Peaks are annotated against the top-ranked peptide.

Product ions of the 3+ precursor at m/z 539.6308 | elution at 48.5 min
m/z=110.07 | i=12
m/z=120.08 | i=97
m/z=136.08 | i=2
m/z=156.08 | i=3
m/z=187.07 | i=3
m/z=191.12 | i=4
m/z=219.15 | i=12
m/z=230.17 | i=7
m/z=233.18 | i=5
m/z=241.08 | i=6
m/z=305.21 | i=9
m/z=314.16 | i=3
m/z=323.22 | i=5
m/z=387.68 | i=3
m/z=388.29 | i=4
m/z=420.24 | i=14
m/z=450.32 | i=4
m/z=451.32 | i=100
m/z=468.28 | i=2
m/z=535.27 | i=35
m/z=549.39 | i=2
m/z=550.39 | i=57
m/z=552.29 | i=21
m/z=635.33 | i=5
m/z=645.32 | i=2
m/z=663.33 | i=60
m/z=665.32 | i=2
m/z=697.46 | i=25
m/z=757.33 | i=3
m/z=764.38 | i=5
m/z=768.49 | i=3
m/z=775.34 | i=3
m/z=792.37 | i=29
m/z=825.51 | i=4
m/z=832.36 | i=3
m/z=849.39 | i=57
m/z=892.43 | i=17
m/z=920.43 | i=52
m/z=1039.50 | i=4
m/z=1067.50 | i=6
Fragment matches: {"451.32": "y1", "550.39": "y2", "697.46": "y3", "768.49": "y4", "825.51": "y5", "420.24": "b1", "535.27": "b2", "663.33": "b3", "792.37": "b4", "849.39": "b5", "920.43": "b6", "1067.50": "b7", "645.32": "b3-H2O", "775.34": "b4-NH3", "832.36": "b5-NH3", "635.33": "a3", "764.38": "a4", "892.43": "a6", "1039.50": "a7", "187.07": "internal EG", "120.08": "Imm-F", "305.21": "whole tag"}
Sequence: [+304.2071]-DDQEGAFVK[+304.2071] (prob. 99%)
Modified residues: a TMTpro tag on the N-terminus and a TMTpro tag on K9
Chemical formula: C59[13C]14H115N13[15N]4O23
Calculated monoisotopic mass: 1615.8703 Da
Precursor error: +0.2 ppm
Explained intensity: 85%
Order not fixed by the main ion series: none

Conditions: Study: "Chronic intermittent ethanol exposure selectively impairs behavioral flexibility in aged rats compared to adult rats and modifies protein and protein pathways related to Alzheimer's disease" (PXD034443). Species sampled: Rattus norvegicus. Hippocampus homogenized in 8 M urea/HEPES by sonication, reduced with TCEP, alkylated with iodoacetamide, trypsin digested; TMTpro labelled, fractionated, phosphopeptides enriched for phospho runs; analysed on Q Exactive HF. The protease here was trypsin. Instrument | Q Exactive HF.